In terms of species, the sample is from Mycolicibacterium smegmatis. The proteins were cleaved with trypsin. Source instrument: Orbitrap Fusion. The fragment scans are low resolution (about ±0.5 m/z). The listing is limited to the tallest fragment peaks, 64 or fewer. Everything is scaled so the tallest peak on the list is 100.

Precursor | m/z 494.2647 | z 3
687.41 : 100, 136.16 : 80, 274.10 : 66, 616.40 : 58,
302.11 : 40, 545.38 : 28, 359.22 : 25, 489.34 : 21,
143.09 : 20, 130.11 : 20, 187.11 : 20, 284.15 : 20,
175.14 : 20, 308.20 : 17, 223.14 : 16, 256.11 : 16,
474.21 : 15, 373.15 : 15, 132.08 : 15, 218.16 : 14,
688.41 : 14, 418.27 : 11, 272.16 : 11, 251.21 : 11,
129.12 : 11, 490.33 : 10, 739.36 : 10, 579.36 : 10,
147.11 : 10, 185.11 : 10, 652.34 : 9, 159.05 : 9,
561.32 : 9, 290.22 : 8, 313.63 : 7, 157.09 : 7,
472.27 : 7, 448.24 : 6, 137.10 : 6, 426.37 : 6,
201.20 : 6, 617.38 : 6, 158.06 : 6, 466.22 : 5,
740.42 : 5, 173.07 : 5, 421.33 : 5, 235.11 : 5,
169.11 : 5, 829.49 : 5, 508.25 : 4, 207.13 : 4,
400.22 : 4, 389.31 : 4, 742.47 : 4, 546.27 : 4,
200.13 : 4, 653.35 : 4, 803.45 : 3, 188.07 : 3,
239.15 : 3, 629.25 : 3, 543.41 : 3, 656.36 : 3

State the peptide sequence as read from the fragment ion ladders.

For precursor m/z 494.2647 and charge 3+: neutral mass 1479.772 Da.

The y-ion series, read from the C-terminus, with a start of 19.018 (water plus a proton):
y1 147.11: +128.09 = K/Q
y2 218.16: +71.05 = A
y4 418.27: +200.11 = a gap that could be A + E, or L/I + S, or T + V
y5 489.34: +71.07 = A
y6 652.34: +163.00 = Y
y7 739.36: +87.02 = S
Mass difference, last y ion to MH+: 741.42 = a gap (residues unknown)

Reading from the N-terminal end, the b series starts at a proton (1.007):
b? 308.20: +307.19 = a gap that could be C(+57.02) + F, or C(+57.02) + M(+15.99)
b? 421.33: +113.13 = L/I
b? 508.25: +86.92 = S
b? 579.36: +71.11 = A
b? 742.47: +163.11 = Y
b? 829.49: +87.02 = S

Sequence with mass gaps: <307.19>LSAYSYA<200.11>A(K/Q). Each L may be isoleucine.

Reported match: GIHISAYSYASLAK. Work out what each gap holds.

307.19: GIH, 307.164 by calculation
200.11: SL, 200.116 by calculation
Total: 1479.772 Da calculated, 1479.772 Da from the precursor.

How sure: very high
Peak annotations:
y1-H2O 129.12
y1-NH3 130.11
Imm-Y 136.16
a2 143.09
y1 147.11
y2-H2O 200.13
y2 218.16
b3-H2O or b6++ 290.22
b3 308.20
y4-H2O 400.22
y4 418.27
b4 421.33
y5-NH3 472.27
y5 489.34
b5 508.25
b6-H2O 561.32
b6 579.36
y6 652.34
y6 isotope 653.35
y7 739.36
y7 isotope 740.42
b7 742.47
b8 829.49